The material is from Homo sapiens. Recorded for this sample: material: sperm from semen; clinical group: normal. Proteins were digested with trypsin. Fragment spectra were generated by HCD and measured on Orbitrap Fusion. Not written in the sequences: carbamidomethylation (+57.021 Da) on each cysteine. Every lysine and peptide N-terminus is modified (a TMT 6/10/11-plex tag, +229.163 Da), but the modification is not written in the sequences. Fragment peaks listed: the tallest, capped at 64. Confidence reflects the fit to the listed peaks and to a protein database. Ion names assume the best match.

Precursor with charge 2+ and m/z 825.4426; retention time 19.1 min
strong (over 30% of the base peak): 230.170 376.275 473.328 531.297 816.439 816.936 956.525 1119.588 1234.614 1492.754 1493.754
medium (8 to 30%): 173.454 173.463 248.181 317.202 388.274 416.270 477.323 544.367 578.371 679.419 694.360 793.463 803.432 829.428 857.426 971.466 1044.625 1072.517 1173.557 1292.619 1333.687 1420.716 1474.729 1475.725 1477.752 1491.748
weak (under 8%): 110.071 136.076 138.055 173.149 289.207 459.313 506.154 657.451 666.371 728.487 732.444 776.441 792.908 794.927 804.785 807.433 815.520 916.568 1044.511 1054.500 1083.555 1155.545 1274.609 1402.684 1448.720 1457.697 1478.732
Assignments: 376.275 y1 +K, 477.323 y2 +T, 578.371 y3 +T, 679.419 y4 +T, 793.463 y5 +N, 956.525 y6 +Y, 1119.588 y7 +Y, 1234.614 y8 +D, 1333.687 y9 +V, 317.202 b1 +S, 416.270 b2 +V, 531.297 b3 +D, 694.360 b4 +Y, 857.426 b5 +Y, 971.466 b6 +N, 1072.517 b7 +T, 1173.557 b8 +T, 1274.609 b9 +T, 459.313 y2-H2O, 776.441 y5-NH3, 1054.500 b7-H2O, 1155.545 b8-H2O, 289.207 a1, 388.274 a2, 829.428 a5, 816.439 parent-H2O(2+), 816.936 parent-NH3(2+), 136.076 imm. Y, 230.170 cleaved tag
Leading candidate: SVDYYNTTTK (99%)
Modified residues: only the fixed ones
Elemental formula: C68[13C]8H118N14[15N]2O24
Mass error: -0.5 ppm
Intensity explained: 62%
Protein: A-kinase anchor protein 3 (AKAP3, O75969)
Taxon: Homo sapiens
Residues whose order the peaks leave open: none